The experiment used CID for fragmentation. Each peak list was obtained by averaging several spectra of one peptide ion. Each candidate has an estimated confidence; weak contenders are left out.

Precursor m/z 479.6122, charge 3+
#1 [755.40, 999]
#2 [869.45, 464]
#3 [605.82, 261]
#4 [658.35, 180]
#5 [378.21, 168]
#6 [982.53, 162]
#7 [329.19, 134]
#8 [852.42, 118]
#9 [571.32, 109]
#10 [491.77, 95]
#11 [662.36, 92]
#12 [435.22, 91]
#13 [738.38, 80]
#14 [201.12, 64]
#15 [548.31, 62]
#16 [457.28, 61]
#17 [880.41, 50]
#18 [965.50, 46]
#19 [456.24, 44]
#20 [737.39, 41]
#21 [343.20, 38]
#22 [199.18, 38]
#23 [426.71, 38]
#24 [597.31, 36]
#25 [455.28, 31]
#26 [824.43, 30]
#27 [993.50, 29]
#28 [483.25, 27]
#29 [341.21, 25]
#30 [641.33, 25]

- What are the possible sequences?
  LIDILNPSNKPGR [near certain, 99%]

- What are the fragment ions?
  - y7, 755.40
- y8, 869.45
- y11++, 605.82
- y6, 658.35
- y7++, 378.21
- y9, 982.53
- y3, 329.19
- y8-NH3, 852.42
- y5, 571.32
- y9++, 491.77
- y12++, 662.36
- y8++, 435.22
- y7-NH3, 738.38
- y10++, 548.31
- y4, 457.28
- y9-NH3, 965.50
- int DILN, 456.24
- y7-H2O, 737.39
- a2, 199.18
- y8-NH3++, 426.71
- y11-NH3++, 597.31
- b4, 455.28
- y9-NH3++, 483.25
- int ILN, 341.21
- y6-NH3, 641.33

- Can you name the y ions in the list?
  y3, y4, y5, y6, y7, y8, y9, y10, y11 and y12.

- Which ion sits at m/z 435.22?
  At m/z 435.22 the ion is y8++, which denotes the last 8 residues (NPSNKPGR), charge 2+.